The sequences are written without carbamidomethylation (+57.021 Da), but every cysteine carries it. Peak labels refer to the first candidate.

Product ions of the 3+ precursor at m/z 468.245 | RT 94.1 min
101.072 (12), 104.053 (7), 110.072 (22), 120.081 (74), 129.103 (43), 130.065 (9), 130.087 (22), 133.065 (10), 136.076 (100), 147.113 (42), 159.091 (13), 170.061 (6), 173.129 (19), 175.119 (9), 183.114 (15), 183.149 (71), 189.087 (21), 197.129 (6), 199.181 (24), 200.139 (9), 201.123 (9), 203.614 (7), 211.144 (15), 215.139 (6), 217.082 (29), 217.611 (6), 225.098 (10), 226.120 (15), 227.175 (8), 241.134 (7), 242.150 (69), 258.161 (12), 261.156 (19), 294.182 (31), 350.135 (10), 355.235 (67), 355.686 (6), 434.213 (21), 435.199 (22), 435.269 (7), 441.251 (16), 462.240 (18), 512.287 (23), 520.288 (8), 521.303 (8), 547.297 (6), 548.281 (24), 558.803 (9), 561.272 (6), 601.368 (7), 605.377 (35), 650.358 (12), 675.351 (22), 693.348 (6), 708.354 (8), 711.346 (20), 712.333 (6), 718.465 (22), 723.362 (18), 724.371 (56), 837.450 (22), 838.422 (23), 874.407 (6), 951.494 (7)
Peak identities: y1+ = 147.11; y2+ = 294.18; y3+ = 441.25; y4+ = 512.29; y5+ = 675.35; y6+ = 838.42; y7+ = 951.49; y1-H2O+ = 129.10; y1-NH3+ = 130.09; b4-H2O+ = 434.21; b4-NH3+ = 435.20; b4-H2O++ = 217.61; b5-H2O+ = 547.30; b5-NH3+ = 548.28; b6-NH3+ = 711.35; b6-H2O++ = 355.69; b7-NH3+ = 874.41; a1+ = 101.07; a2+ = 200.14; p-H2O+++ = 462.24; internal SH = 225.10; imm. H = 110.07; imm. F = 120.08; imm. Y = 136.08
Shortlist: {"QVSHIYYAFFK": "99%"}
Modifications: none
Formula: C70H95N15O16
Monoisotopic mass: 1401.7081 Da
Explained intensity: 45%
Backbone bonds with an ion: 7 of 10
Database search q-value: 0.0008
Protein match: Sporulation-specific chitinase 2 (CTS2, Q06350)
Protein positions: 99-109
Residues the ladder does not order: Q1-H4

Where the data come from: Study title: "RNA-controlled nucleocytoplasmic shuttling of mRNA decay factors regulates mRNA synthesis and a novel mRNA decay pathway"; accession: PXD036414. Taxon: Saccharomyces cerevisiae. Experimental condition: treatment: anti-FLAG pull-down (bait Xrn1-FLAG); extract: SDS-PAGE in-gel tryptic digest. The protease used was trypsin. Recorded with HCD fragmentation (instrument: Q Exactive).